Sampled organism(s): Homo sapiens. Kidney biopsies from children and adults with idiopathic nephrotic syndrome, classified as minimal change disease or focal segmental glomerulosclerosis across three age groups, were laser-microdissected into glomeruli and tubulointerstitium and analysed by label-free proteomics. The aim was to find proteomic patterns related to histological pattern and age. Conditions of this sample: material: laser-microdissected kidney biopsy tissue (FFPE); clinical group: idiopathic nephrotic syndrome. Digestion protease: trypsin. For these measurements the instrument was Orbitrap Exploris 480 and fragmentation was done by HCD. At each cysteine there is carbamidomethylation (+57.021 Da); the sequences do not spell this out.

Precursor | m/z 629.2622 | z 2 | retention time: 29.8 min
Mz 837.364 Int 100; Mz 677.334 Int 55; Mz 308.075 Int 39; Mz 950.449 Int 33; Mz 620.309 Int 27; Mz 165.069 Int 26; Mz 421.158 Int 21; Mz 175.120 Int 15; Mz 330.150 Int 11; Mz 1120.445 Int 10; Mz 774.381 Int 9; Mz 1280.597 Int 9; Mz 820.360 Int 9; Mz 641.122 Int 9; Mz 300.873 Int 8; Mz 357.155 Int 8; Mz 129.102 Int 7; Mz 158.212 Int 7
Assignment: M[Oxidation]CICGPGYQR
Probability correct: 0.99
Elemental formula: C50H80N16O16S3 | Mass error: -0.1 ppm | Share of listed intensity explained: 74% | Cleavages seen: 5 of 9 | Residues the ladder does not order: M1-C2, P6-Q9
Peak identities: {"y1": 175.120, "b2": 308.075, "b3-CH4SO": 357.155, "b3": 421.158, "y5": 620.309, "y6": 677.334, "y7": 837.364, "y8": 950.449}